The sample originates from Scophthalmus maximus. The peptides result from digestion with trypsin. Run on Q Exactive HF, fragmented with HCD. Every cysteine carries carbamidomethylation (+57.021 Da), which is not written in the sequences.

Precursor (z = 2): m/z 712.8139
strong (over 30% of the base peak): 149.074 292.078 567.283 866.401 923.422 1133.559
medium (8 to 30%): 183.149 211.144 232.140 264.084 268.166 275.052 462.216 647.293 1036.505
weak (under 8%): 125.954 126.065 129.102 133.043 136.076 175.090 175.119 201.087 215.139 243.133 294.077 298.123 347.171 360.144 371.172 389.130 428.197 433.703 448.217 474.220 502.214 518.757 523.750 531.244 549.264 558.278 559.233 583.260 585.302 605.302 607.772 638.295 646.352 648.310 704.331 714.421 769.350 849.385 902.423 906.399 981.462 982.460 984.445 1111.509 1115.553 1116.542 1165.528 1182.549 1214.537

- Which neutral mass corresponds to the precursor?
  1423.613 Da, from (m/z − 1.00728) × 2.

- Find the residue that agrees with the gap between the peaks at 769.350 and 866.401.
  The difference is 97.051, which corresponds to proline (P), residue mass 97.053.

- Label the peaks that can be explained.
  {"175.119": "y1 +R", "232.140": "y2 +G", "347.171": "y3 +D", "448.217": "y4 +T", "549.264": "y5 +T", "769.350": "y7 +GY", "866.401": "y8 +P", "433.703": "y8^2+", "923.422": "y9 +G", "462.216": "y9^2+", "1036.505": "y10 +L", "518.757": "y10^2+", "1133.559": "y11 +P", "567.283": "y11^2+", "647.293": "y12^2+ +C", "292.078": "b2 +MC", "389.130": "b3 +P", "502.214": "b4 +L", "559.233": "b5 +G", "849.385": "y8-NH3", "906.399": "y9-NH3", "1115.553": "y11-H2O", "1116.542": "y11-NH3", "558.278": "y11-H2O^2+", "638.295": "y12-H2O^2+", "264.084": "a2", "474.220": "a4", "531.244": "a5", "183.149": "internal PL-CO", "211.144": "internal PL", "268.166": "internal PLG", "371.172": "internal CPL", "428.197": "internal CPLG", "585.302": "internal PLGPGY", "133.043": "Imm-C(cam)", "136.076": "Imm-Y"}

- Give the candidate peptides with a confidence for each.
  MCPLGPGYTTDGR (very likely)